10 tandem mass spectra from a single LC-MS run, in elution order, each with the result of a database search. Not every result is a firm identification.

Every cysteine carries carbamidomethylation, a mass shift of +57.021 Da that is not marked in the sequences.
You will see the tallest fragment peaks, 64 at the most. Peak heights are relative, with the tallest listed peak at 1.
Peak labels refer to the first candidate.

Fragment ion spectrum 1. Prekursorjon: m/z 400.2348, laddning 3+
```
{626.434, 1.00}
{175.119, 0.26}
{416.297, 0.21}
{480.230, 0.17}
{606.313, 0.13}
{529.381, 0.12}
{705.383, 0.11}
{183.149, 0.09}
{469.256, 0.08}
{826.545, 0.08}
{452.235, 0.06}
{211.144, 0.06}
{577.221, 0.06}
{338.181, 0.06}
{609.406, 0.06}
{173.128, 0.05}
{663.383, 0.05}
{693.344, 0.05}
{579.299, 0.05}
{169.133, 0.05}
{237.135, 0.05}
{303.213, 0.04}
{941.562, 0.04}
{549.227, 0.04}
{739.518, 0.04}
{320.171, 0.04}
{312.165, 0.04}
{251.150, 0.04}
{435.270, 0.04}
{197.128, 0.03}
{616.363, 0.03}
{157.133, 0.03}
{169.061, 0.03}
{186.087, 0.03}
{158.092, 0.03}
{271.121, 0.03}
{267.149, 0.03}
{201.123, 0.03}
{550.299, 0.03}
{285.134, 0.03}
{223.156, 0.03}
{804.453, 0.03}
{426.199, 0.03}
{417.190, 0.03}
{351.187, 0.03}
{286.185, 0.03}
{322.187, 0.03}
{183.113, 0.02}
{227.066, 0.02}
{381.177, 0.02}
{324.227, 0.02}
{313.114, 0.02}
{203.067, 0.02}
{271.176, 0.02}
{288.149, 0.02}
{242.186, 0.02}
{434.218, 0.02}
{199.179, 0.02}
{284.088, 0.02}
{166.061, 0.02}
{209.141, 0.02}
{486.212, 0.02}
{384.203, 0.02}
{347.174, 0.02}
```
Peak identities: y1 +R 175.119, y2 +K 303.213, y3 +L 416.297, y4 +I 529.381, y5 +P 626.434, y6 +L 739.518, y7 +S 826.545, y1-NH3 158.092, y2-NH3 286.185, y5-NH3 609.406, internal SL-CO 173.128, internal SL-H2O 183.113, internal LP-CO 183.149, internal GQ 186.087, internal SL 201.123, internal DS 203.067, internal LP 211.144, internal LK 242.186, internal LPI 324.227
Proposed sequence: AGQDSLPILKR with an M+1 precursor - 85%; or another sequence or form - 15%
Formula: C52H92N16O16; Bond coverage: 7 of 10; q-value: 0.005; Stretches of unproven order: A1-D4

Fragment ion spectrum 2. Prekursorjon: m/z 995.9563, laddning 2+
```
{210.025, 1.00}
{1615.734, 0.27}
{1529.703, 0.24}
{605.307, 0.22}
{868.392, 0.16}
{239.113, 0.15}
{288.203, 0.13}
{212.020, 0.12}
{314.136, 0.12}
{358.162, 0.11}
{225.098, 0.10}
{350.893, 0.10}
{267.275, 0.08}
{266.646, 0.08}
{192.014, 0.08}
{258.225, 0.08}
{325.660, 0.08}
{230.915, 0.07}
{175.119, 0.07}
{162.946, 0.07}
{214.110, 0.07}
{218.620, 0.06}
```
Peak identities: y1 +R 175.119, y2 +L 288.203, y5 +GME 605.307, y14 1615.734, b2 +TH 239.113, y15-NH3++ 868.392, b3-H2O 358.162
Proposed sequence: THHSAAEYNVFEGMELR - 90%
Formula: C86H127N25O28S; Bond coverage: 5 of 16; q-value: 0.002; Stretches of unproven order: T1-H2, S4-E12, G13-E15

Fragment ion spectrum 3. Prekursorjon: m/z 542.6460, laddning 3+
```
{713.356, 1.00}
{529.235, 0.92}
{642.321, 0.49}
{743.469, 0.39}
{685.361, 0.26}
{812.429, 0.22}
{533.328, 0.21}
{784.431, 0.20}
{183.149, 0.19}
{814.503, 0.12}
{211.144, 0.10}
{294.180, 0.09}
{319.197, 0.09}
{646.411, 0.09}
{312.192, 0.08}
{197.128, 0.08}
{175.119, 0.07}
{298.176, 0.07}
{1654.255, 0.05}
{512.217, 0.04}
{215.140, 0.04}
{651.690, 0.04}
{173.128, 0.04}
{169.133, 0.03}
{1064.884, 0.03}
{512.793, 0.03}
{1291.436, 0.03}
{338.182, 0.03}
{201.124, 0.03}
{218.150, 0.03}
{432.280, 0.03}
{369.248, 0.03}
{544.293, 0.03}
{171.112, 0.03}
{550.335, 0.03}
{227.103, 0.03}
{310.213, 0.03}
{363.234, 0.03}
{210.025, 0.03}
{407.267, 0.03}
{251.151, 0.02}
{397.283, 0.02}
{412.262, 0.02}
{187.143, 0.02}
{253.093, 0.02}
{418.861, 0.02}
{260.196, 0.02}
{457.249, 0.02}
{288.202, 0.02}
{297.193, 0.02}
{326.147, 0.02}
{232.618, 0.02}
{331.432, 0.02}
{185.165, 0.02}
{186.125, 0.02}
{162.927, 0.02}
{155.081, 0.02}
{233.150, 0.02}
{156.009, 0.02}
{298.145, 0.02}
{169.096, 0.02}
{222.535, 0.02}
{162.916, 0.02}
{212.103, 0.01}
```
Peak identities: y2 +AK 218.150, y3 +T 319.197, y4 +L 432.280, y5 +T 533.328, y6 +L 646.411, y7 +P 743.469, y8 +A 814.503, b5 529.235, b6 +I 642.321, b7 +A 713.356, b8 +V 812.429, y2-NH3 201.124, y7-H2O++ 363.234, b3-NH3 326.147, a7 685.361, a8 784.431, internal AP 169.096, internal AV 171.112, internal PL-CO 183.149, internal LT-CO 187.143, internal LT-H2O 197.128, internal PL 211.144, internal LT 215.140, internal PLT-H2O 294.180, internal PLT 312.192
Proposed sequence: RGEADIAVAPLTLTAK - 99%
Formula: C71H124N20O23; Bond coverage: 10 of 15; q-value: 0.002; Cleavage: one end was not made by the enzyme; Stretches of unproven order: R1-D5, A15-K16

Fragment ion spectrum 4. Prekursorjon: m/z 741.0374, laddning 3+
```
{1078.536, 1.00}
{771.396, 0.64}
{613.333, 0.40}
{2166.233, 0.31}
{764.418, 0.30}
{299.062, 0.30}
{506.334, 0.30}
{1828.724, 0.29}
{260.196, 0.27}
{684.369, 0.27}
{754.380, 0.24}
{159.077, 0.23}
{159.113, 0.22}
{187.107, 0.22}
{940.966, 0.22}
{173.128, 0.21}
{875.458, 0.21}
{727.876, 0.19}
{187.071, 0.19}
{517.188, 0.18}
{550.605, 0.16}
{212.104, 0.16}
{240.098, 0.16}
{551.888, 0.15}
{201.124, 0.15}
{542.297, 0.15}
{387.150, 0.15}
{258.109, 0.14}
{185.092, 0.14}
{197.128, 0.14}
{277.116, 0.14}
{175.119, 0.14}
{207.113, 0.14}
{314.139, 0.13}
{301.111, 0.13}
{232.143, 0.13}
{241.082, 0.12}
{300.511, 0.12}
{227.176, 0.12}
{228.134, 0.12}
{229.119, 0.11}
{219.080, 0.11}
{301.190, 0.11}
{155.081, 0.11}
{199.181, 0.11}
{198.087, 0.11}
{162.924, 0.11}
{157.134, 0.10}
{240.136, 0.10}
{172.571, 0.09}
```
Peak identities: y2 +LK 260.196, y4 +FV 506.334, y6 +EE 764.418, y9 +GEQ 1078.536, b5 542.297, b6 +A 613.333, b7 +A 684.369, b8 +S 771.396, y7-NH3 875.458, b8-NH3 754.380, internal AGE-H2O 240.098, internal AGE 258.109, internal EQE 387.150
Proposed sequence: KN[Deamidated]GQLAASVDSAGEQEEFVLK - 85%; or another sequence or form - 15%
Formula: C95H153N25O36; Bond coverage: 8 of 20; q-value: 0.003; Stretches of unproven order: K1-L5, V9-A12, G13-Q15, F18-V19, L20-K21

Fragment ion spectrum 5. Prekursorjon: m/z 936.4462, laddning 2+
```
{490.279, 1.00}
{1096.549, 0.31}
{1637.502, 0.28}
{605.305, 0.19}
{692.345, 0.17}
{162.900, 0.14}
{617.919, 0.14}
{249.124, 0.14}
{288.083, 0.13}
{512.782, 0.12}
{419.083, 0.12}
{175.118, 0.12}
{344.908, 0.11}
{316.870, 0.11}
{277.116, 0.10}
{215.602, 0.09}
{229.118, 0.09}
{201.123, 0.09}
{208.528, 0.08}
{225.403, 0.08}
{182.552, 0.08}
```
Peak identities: y1 +R 175.118, y4 +AML 490.279, y5 +N[Deamidated] 605.305, y6 +S 692.345, y9 +LYQ 1096.549, b2 +FE 277.116, a2 249.124, internal DL-CO 201.123, internal DL 229.118, internal DGD 288.083
Proposed sequence: FEDGDLVLYQSN[Deamidated]AMLR - 90%
Formula: C82H126N20O28S; Bond coverage: 6 of 15; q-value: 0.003; Stretches of unproven order: F1-E2, D3-V7, L8-Q10, A13-L15

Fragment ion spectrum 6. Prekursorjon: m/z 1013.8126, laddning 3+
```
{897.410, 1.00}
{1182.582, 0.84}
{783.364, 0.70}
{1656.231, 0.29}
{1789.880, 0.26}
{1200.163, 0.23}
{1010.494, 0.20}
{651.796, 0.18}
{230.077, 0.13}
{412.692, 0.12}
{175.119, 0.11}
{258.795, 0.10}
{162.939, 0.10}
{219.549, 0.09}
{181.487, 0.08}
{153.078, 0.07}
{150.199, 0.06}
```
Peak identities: y1 +R 175.119, y7 783.364, y8 +N 897.410, y9 +L 1010.494, y11 +TA 1182.582, b2 +DN 230.077
Proposed sequence: DNFPTNLHPMSQFSAAVTALNSESSFAR - 60%; or another sequence or form - 40%

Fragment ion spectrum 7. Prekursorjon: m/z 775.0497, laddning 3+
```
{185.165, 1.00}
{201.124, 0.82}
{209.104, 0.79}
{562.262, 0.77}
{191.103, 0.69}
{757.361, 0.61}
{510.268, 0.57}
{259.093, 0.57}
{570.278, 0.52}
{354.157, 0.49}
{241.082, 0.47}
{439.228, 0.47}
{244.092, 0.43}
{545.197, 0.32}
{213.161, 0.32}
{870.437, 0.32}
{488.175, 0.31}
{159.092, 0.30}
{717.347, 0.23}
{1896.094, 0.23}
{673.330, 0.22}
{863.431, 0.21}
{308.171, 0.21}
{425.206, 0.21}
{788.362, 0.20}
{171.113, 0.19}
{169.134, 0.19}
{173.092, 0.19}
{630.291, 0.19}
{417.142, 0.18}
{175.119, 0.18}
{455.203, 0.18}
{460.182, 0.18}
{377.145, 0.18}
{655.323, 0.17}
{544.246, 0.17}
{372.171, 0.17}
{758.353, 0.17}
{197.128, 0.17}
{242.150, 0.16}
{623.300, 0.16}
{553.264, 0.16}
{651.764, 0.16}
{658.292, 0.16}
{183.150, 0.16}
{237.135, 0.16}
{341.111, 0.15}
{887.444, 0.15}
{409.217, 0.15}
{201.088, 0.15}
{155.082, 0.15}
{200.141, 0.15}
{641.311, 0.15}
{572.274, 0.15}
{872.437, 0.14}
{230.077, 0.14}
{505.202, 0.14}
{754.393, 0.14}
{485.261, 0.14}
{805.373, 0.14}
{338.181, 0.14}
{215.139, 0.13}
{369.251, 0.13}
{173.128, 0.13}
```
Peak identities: y2 +TA 191.103, y4 +AY 425.206, y5 +H 562.262, y8 +TTV 863.431, b2 +VI 213.161, b5 +QDN 570.278, b6 +F 717.347, b8 +GI 887.444, y2-H2O 173.092, y5-H2O 544.246, b5-NH3 553.264, b7-NH3 757.361, b8-NH3 870.437, a2 185.165, internal VHA 308.171, internal TVH 338.181, internal DNF 377.145, internal TVHA 409.217, internal TTVH 439.228, internal QDNF 505.202
Proposed sequence: VIQDNFGIEEALMTTVHAYTA - 90%
Formula: C103H159N25O34S; Bond coverage: 8 of 20; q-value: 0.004; Cleavage: one end was not made by the enzyme; Stretches of unproven order: V1-I2, Q3-N5, G7-I8, E9-M13, T14-V16, A18-Y19, T20-A21

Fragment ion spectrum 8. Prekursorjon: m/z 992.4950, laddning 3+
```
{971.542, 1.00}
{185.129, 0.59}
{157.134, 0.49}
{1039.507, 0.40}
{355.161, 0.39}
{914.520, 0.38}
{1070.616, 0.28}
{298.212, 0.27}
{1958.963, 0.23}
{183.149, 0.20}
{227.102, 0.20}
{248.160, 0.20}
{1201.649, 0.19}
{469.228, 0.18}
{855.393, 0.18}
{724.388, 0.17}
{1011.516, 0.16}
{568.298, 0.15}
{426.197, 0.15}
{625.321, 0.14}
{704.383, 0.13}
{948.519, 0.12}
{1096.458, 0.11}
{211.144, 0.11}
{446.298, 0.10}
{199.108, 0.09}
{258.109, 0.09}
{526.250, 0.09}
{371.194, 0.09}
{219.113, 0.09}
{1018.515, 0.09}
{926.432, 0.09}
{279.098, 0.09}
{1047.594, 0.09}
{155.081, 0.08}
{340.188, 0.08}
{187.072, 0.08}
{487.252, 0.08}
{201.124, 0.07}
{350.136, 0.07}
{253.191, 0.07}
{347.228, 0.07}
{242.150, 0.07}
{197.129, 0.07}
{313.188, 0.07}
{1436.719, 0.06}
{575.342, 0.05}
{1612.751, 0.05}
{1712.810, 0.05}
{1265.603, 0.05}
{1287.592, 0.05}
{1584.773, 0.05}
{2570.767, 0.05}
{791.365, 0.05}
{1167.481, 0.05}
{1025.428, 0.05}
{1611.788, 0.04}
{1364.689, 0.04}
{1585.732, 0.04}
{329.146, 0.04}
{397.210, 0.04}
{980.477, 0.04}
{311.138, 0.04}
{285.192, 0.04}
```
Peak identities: nothing assigned
Proposed sequence: no reliable match

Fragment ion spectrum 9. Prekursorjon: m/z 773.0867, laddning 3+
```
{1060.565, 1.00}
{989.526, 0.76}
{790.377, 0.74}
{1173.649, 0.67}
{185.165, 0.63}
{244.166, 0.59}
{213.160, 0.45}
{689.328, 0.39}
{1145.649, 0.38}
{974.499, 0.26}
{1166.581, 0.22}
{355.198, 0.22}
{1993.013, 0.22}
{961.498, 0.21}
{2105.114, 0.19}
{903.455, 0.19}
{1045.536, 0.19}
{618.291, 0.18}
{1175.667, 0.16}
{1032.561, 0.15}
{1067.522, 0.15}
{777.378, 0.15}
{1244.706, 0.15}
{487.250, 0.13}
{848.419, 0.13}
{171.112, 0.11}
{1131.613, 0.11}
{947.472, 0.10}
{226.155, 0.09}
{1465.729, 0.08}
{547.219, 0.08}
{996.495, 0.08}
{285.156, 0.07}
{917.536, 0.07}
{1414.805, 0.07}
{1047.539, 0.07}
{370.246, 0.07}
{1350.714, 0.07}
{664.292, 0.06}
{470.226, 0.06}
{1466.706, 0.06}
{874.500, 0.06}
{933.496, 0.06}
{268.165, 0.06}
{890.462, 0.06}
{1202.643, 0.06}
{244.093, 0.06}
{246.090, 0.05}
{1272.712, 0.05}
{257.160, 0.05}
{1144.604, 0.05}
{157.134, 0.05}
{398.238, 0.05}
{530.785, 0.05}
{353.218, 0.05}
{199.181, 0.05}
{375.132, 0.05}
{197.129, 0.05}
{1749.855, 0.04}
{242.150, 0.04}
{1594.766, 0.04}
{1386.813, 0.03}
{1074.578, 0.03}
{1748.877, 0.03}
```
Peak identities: y2 +PK 244.166, y4 +NE 487.250, y5 +M 618.291, y6 +A 689.328, y7 +T 790.377, y8 +I 903.455, y9 +A 974.499, y10 +A 1045.536, y11 +V 1144.604, y14 +D[Cation:Na]AI 1465.729, y15 +E 1594.766, b2 +VL 213.160, b10 989.526, b11 +A 1060.565, b12 +I 1173.649, b13 +V 1272.712, y2-H2O 226.155, y3-H2O 355.198, y4-NH3 470.226, a2 185.165, a12 1145.649, internal LG 171.112, internal VAA 242.150, internal NE 244.093, internal MN 246.090, internal LGGG 285.156, internal MNE 375.132
Proposed sequence: VLLGGGLLEDAIVAAITAMNEPK plus a sodium ion in place of a proton (+21.982 Da), site not determined - 90%

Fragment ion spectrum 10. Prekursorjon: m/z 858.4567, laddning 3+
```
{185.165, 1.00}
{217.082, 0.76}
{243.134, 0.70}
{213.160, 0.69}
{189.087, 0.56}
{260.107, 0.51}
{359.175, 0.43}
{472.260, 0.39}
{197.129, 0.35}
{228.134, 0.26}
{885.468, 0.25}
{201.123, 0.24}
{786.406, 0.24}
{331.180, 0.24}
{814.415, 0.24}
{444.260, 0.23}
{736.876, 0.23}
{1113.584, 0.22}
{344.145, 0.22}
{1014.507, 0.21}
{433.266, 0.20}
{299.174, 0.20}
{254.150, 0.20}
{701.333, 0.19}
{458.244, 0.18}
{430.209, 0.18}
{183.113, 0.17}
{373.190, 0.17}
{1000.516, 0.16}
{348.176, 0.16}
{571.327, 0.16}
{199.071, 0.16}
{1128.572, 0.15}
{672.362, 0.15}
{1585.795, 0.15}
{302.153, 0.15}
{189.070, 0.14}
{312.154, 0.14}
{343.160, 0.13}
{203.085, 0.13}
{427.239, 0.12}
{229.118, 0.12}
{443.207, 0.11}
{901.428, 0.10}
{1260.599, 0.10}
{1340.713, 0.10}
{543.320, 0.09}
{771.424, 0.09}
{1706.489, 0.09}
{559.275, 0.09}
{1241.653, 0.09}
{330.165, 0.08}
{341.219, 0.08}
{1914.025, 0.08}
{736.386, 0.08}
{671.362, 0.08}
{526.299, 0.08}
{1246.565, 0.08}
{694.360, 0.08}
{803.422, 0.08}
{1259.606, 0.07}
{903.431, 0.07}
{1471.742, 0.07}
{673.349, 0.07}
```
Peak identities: y3 +SEL 348.176, b2 +VI 213.160, b5 +MGA 472.260, b6 +V 571.327, b9 +GDA 814.415, b11 +VS 1000.516, b15 1471.742, b15++ 736.386, b23++ 1113.584, y2-H2O 243.134, y3-H2O 330.165, a2 185.165, internal GAV 228.134, internal MGA 260.107, internal IMG 302.153, internal AVGD 343.160, internal IDD 344.145, internal MGAV 359.175, internal IMGA 373.190
Proposed sequence: VIMGAVGDAVSKIDDLVGGLMALSEL - 90%
Formula: C112H193N27O37S2; Bond coverage: 7 of 25; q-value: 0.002; Cleavage: one end was not made by the enzyme; Stretches of unproven order: V1-I2, M3-A5, G7-A9, V10-S11, K12-D15, L16-L23, S24-L26

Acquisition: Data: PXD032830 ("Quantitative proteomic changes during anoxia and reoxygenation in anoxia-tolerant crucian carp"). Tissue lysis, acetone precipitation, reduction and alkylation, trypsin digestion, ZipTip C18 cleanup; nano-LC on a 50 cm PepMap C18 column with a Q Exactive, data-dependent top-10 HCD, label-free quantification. Recorded for this sample: organism: Carassius carassius. The digest was prepared with trypsin. Instrument used: Q Exactive.